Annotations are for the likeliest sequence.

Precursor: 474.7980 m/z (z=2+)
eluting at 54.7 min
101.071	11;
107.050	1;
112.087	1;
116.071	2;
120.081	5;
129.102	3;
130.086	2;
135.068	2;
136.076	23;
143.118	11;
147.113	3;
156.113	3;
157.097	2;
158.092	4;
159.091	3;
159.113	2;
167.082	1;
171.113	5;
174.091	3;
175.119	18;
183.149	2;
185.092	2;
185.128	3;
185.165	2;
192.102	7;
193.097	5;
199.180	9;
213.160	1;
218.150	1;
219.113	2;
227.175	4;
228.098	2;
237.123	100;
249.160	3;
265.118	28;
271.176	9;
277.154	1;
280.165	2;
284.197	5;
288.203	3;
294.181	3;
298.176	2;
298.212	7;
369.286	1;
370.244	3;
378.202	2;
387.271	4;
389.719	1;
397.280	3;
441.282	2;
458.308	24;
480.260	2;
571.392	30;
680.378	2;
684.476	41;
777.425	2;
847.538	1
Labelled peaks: 112.09 imm R-NH3 | 136.08 imm Y | 143.12 int(AV-CO) | 158.09 y1-NH3 | 171.11 int(AV) | 175.12 y1 | 185.13 int(IA) | 185.17 int(VL-CO) | 199.18 int(LI-CO) | 213.16 int(VL) | 227.18 int(LI) | 237.12 a2 | 249.16 int(YL-CO) | 265.12 b2 | 271.18 y2-NH3 | 277.15 int(YL) | 284.20 int(IAV) | 288.20 y2 | 298.21 int(LIA) | 370.24 y3-NH3 | 378.20 b3 | 387.27 y3 | 397.28 int(LIAV) | 441.28 y4-NH3 | 458.31 y4 | 571.39 y5 | 684.48 y6 | 847.54 y7
Putative peptide: TYLIAVLR
Reliability: 99%
Chemical formula: C45H77N11O11; Monoisotopic mass: 947.5804 Da; Precursor mass error: +1.1 ppm; Intensity explained: 81%; Bonds covered: 7 of 7; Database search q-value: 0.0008; Observed mass: 947.581 Da; Peptide ends: one end was not made by the enzyme; Order taken from the database: none

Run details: Sample organism: Synechococcus elongatus PCC 7942 = FACHB-805. Isolated thylakoid membranes digested in-solution with trypsin (Rapigest, ammonium bicarbonate), C18 StageTip desalting; nanoLC-MS/MS on a Q Exactive in data-dependent top-10 mode; label-free quantification in Progenesis QI. The sample: strain: PCC 7942; material: isolated thylakoid membranes; genotype: wild type; medium: BG11; treatment: growth light (40 µmol photons m-2 s-1); time: 14 days. The enzyme used for digestion was trypsin. Measured on Q Exactive.